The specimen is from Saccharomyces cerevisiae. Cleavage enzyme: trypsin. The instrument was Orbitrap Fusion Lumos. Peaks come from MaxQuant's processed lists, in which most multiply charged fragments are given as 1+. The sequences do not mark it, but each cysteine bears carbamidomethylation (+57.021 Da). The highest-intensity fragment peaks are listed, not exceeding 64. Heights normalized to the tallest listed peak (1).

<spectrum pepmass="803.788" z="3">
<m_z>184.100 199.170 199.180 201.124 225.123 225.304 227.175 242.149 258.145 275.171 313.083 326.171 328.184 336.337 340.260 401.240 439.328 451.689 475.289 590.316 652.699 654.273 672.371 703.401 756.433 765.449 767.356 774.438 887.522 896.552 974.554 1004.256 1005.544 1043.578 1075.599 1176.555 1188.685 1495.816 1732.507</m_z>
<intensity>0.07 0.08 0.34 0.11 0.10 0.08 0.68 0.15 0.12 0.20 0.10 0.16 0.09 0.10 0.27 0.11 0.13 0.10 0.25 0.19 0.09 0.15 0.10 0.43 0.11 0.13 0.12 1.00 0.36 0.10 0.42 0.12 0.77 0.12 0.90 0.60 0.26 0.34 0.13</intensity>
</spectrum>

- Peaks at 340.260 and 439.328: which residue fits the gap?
  The gap equals 99.068 and corresponds to valine (V), which has a residue mass of 99.068.

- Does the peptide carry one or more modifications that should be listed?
  No, there is none to report.

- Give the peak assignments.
  y2 +QK (275.171); y4 +SL (475.289); y5 +D (590.316); y6 +L (703.401); y7 +A (774.438); y8 +L (887.522); y9 +S (974.554); y10 +T (1075.599); y11 +I (1188.685); y14 +SGY (1495.816); b2 +LL (227.175); b3 +I (340.260); b4 +V (439.328); y2-NH3 (258.145); y7-H2O (756.433); b9-H2O (896.552); a2 (199.180); internal SI (201.124); internal LQ (242.149); internal IVST (401.240)

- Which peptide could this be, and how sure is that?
  LLIVSTSSISGYITSLALDSLQK
Probability: 99%